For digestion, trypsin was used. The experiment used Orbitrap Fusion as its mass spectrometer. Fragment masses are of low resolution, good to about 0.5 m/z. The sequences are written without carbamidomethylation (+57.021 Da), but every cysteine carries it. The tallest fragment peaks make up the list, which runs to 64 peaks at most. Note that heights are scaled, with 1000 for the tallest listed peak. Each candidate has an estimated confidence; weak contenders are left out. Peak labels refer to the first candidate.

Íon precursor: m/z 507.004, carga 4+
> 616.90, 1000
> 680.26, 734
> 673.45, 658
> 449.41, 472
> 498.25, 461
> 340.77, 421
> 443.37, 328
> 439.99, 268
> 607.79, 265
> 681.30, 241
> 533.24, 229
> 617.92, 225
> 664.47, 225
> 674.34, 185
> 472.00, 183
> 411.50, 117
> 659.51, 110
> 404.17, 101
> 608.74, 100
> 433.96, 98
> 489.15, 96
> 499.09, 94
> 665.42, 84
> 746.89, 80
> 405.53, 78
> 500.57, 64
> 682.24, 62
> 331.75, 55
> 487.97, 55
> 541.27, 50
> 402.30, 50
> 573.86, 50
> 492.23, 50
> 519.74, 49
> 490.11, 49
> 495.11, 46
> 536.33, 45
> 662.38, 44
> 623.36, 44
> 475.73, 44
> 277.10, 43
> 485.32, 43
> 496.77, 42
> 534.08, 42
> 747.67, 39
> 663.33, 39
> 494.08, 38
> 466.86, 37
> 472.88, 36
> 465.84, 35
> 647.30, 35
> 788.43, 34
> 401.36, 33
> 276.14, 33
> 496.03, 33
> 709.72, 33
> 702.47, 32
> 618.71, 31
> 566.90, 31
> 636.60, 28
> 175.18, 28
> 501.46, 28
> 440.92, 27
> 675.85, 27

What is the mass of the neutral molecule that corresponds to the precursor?
It comes to 2023.987 Da, via (m/z − 1.00728) × 4.

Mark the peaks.
y2 = 276.14, y3 = 404.17, y5 = 680.26, y5++ = 340.77, b12++ = 616.90, b12+++ = 411.50, b13++ = 673.45, b13+++ = 449.41, b12-H2O++ = 607.79, b13-H2O++ = 664.47, y4 or b6 = 533.24, y5 isotope = 681.30

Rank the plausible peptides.
HGGPPSYHVVNSLFEQTR, probability 99%